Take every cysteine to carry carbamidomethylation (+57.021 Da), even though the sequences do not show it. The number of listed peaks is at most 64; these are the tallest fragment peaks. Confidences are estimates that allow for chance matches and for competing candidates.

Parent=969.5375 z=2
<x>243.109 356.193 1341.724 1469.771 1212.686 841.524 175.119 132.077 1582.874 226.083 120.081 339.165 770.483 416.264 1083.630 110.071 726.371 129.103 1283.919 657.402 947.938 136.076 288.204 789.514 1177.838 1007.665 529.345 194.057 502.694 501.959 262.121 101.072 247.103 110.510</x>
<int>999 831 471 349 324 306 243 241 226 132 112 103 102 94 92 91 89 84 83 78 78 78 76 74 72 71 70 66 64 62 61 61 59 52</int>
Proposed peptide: NQLLQEELEALQLQLR (prob. 99%)
Modified residues: none | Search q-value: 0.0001 | Protein match: Periplakin (PPL, O60437) | Residues the ladder does not order: N1-Q2, E7-E9
Assignments: y1 +R (175.119) | y2 +L (288.204) | y3 +Q (416.264) | y4 +L (529.345) | y5 +Q (657.402) | y6 +L (770.483) | y7 +A (841.524) | y10 +ELE (1212.686) | y11 +E (1341.724) | y12 +Q (1469.771) | y13 +L (1582.874) | b2 +NQ (243.109) | b3 +L (356.193) | b6 +LQE (726.371) | b2-NH3 (226.083) | b3-NH3 (339.165) | immonium Q (101.072)

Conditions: The sample was obtained from Homo sapiens. Recorded for this sample: strain: MCF7; material: whole cell lysate; extract: affinity pull-down on immobilised UNC0965 (biotinylated UNC0638). The enzyme used for digestion was trypsin. Tandem mass spectra were obtained on Q Exactive. The software merged each recognised isotope cluster into one peak at charge 1.